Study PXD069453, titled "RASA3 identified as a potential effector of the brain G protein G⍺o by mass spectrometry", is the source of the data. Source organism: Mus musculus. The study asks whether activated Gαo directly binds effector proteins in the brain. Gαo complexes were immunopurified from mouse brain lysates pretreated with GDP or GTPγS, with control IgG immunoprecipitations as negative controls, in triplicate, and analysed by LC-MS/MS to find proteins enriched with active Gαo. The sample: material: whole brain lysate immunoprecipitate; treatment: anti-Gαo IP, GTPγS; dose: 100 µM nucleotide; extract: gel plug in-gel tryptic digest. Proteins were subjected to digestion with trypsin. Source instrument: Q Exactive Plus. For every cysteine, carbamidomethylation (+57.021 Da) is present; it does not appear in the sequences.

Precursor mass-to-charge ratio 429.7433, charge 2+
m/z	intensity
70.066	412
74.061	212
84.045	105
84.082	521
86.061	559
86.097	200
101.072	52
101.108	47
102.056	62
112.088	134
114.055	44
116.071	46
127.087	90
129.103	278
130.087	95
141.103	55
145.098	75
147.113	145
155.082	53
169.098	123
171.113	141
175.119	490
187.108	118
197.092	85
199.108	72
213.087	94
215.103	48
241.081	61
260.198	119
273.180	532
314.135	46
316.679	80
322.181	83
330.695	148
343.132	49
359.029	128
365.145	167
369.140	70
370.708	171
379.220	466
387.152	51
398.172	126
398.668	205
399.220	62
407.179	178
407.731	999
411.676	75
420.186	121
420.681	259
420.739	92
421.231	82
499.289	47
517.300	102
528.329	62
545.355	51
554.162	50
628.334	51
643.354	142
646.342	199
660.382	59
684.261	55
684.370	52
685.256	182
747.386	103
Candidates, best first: {"TPDTIRR": 0.80}
Observed mass: 857.472 Da
Interpreted peaks: 175.12 y1, 545.36 y4, 273.18 y4++, 660.38 y5, 330.70 y5++, 379.22 y6++, 199.11 b2, 314.14 b3, 684.37 b6, 528.33 y4-NH3, 643.35 y5-NH3, 322.18 y5-NH3++, 370.71 y6-NH3++, 74.06 a1, 171.11 a2, 420.74 precursor-H2O++, 421.23 precursor-NH3++, 70.07 Imm-P, 86.10 Imm-L/I, 112.09 Imm-R-NH3